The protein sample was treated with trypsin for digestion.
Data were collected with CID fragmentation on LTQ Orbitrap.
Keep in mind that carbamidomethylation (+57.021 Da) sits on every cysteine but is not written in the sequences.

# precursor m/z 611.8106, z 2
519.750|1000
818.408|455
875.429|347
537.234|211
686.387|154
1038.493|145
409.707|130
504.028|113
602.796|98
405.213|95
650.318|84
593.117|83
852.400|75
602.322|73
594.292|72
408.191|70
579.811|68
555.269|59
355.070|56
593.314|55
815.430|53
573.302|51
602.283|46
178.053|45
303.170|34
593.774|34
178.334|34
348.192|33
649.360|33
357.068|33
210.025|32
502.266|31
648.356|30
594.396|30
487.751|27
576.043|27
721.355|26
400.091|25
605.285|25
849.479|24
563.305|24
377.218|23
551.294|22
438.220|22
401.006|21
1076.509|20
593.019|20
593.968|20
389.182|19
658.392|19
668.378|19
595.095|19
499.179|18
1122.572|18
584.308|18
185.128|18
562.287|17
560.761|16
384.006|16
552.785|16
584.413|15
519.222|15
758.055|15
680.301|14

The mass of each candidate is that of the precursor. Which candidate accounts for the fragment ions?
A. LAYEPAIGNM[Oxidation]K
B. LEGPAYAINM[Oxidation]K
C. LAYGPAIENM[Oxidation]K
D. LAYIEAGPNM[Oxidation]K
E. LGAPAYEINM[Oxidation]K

C, which is LAYGPAIENM[Oxidation]K. Tally of matched b and y ions: 10 for A, 4 for B, 19 for C, 10 for D and 6 for E.

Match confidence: very high
Peaks accounted for: 185.128 b_2, 348.192 b_3, 377.218 a_4, 389.182 int. AYGP, 405.213 b_4, 408.191 y_3, 409.707 y_7²⁺, 438.220 y_8²⁺, 487.751 y_9-CH4SO²⁺, 502.266 b_5, 519.222 y_4-H2O, 519.750 y_9²⁺, 537.234 y_4, 555.269 y_10²⁺, 573.302 b_6, 579.811 precursor-CH4SO²⁺, 650.318 y_5, 658.392 a_7, 668.378 b_7-H2O, 686.387 b_7, 721.355 y_6, 815.430 b_8, 818.408 y_7, 875.429 y_8, 1038.493 y_9, 1076.509 b_10